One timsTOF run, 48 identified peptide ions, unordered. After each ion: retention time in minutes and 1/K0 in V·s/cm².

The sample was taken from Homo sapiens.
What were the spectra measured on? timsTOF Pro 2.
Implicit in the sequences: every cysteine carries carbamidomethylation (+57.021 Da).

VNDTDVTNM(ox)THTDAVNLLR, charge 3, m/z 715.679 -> 1/K0 0.919, RT 59.9 min
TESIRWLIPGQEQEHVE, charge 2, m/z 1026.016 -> 1/K0 1.181, RT 77.9 min
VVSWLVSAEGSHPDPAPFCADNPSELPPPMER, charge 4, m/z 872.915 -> 1/K0 1.105, RT 85.7 min
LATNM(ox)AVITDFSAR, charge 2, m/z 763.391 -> 1/K0 1.059, RT 62.9 min
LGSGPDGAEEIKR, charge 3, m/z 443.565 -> 1/K0 0.783, RT 32.5 min
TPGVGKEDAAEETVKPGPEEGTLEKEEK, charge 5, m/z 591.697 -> 1/K0 0.947, RT 44.0 min
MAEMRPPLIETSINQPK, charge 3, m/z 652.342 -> 1/K0 0.975, RT 64.1 min
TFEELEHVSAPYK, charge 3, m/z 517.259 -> 1/K0 0.886, RT 59.3 min
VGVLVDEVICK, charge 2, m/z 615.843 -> 1/K0 0.935, RT 68.1 min
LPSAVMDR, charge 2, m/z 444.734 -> 1/K0 0.826, RT 42.8 min
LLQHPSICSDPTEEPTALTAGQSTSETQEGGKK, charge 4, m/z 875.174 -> 1/K0 1.090, RT 57.5 min
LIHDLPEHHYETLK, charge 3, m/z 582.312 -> 1/K0 0.920, RT 42.4 min
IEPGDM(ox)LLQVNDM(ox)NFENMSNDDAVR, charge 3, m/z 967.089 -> 1/K0 1.035, RT 80.6 min
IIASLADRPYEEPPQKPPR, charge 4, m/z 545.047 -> 1/K0 0.908, RT 51.5 min
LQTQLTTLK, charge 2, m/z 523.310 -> 1/K0 0.898, RT 60.5 min
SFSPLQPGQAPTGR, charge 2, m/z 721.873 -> 1/K0 1.013, RT 55.3 min
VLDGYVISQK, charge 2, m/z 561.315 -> 1/K0 0.914, RT 55.0 min
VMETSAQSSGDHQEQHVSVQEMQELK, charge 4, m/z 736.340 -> 1/K0 0.998, RT 50.1 min
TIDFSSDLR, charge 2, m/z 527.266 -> 1/K0 0.907, RT 59.8 min
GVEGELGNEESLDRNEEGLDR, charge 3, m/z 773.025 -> 1/K0 0.955, RT 56.5 min
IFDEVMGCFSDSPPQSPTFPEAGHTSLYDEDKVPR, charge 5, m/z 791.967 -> 1/K0 1.039, RT 83.1 min
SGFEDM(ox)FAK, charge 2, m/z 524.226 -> 1/K0 0.862, RT 50.5 min
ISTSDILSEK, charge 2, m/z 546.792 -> 1/K0 0.907, RT 56.2 min
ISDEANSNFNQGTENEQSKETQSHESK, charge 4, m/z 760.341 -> 1/K0 0.973, RT 30.7 min
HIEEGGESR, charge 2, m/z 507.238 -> 1/K0 0.874, RT 46.0 min
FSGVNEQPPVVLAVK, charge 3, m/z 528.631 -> 1/K0 0.853, RT 70.7 min
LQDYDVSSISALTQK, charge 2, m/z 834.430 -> 1/K0 1.098, RT 70.1 min
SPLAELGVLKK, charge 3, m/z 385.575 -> 1/K0 0.749, RT 60.0 min
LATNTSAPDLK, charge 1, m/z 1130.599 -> 1/K0 1.422, RT 40.7 min
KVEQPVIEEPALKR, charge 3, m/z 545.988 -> 1/K0 0.888, RT 44.9 min
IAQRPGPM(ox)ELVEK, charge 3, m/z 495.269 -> 1/K0 0.776, RT 39.0 min
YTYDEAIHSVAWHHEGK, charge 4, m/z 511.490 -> 1/K0 0.830, RT 52.4 min
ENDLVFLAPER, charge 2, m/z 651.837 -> 1/K0 0.939, RT 72.1 min
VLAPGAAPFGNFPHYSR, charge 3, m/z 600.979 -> 1/K0 0.927, RT 68.2 min
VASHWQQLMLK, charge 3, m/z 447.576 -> 1/K0 0.780, RT 57.2 min
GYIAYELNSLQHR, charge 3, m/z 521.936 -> 1/K0 0.852, RT 61.7 min
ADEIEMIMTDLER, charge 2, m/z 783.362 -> 1/K0 1.082, RT 94.0 min
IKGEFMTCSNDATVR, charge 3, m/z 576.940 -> 1/K0 0.900, RT 44.0 min
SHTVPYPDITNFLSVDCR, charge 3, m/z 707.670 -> 1/K0 0.906, RT 83.1 min
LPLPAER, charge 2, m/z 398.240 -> 1/K0 0.784, RT 45.1 min
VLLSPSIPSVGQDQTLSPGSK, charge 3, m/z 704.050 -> 1/K0 0.931, RT 76.3 min
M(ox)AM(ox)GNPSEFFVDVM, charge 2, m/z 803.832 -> 1/K0 1.045, RT 94.7 min
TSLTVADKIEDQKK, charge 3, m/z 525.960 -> 1/K0 0.851, RT 38.2 min
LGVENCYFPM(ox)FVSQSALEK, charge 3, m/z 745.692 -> 1/K0 0.986, RT 85.3 min
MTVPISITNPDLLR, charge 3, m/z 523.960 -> 1/K0 0.897, RT 85.1 min
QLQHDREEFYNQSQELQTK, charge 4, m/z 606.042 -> 1/K0 0.905, RT 43.1 min
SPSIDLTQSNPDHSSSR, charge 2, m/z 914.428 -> 1/K0 1.146, RT 42.1 min
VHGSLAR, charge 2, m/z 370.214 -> 1/K0 0.750, RT 71.5 min